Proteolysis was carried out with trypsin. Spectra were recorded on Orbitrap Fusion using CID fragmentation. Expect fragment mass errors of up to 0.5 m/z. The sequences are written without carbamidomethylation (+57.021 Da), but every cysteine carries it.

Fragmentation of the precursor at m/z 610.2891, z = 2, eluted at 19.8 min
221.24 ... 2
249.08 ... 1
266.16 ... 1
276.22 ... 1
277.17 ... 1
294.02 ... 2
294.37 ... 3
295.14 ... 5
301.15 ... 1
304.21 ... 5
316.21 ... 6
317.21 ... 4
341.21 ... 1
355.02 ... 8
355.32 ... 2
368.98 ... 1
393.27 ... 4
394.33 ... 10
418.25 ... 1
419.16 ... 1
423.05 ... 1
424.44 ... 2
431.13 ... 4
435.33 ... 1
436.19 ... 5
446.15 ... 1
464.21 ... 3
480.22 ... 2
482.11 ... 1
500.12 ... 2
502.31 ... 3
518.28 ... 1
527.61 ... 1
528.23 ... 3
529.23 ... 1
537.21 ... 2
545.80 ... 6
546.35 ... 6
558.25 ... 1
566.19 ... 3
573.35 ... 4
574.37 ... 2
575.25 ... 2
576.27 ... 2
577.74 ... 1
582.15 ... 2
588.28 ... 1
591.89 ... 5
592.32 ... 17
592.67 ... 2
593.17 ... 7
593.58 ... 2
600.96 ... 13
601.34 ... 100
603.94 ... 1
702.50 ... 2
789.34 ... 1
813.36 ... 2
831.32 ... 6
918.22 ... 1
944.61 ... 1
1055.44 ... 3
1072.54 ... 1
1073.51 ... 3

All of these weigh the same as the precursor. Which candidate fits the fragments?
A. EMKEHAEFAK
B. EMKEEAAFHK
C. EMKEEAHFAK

Candidate B. b and y ions matched in the spectrum: 7 for A, 11 for B and 9 for C.

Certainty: 99%
Matched peaks: 431.13 y3, 500.12 b4-H2O, 502.31 y4, 545.80 y9++, 573.35 y5, 574.37 y5 isotope, 601.34 parent-H2O++, 831.32 y7, 1055.44 b9-H2O